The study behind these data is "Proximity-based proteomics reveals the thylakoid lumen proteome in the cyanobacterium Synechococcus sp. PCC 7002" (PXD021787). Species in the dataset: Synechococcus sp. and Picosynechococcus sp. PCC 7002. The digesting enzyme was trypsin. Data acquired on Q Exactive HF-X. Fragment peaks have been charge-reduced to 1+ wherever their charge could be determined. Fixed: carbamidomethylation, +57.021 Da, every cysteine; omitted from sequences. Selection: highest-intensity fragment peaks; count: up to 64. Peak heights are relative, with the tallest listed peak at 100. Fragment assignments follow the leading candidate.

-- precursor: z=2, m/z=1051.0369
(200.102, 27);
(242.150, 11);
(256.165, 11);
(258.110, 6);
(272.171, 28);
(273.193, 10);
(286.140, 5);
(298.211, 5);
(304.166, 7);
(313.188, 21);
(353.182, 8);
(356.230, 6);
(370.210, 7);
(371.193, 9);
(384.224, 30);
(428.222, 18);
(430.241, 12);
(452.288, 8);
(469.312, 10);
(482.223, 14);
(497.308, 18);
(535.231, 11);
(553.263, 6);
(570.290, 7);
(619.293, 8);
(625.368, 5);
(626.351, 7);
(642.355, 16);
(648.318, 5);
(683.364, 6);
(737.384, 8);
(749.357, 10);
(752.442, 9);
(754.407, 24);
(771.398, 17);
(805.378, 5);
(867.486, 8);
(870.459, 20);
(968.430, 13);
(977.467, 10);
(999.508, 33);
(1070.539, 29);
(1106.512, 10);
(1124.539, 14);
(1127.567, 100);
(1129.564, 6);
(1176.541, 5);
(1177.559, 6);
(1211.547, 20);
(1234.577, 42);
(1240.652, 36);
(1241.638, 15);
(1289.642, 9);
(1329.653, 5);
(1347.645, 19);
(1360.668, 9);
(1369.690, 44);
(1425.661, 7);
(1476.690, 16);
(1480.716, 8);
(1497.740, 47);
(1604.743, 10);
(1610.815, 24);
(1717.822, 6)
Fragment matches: 535.231 -> y4 | 648.318 -> y5 | 749.357 -> y6 | 977.467 -> y8 | 1106.512 -> y9 | 1177.559 -> y10 | 1234.577 -> y11 | 1347.645 -> y12 | 1476.690 -> y13 | 1604.743 -> y14 | 1717.822 -> y15 | 256.165 -> b3 | 384.224 -> b4 | 497.308 -> b5 | 625.368 -> b6 | 754.407 -> b7 | 867.486 -> b8 | 1329.653 -> y12-H2O | 737.384 -> b7-NH3 | 356.230 -> a4 | 469.312 -> a5 | 242.150 -> LGA internal | 313.188 -> IAQ internal | 353.182 -> LQE-H2O internal | 370.210 -> QLQ internal | 371.193 -> LQE internal
Shortlist:
  AIAQLQELGAEVETISCP[Oxidation]R 45%
Precursor neutral mass: 2100.059 Da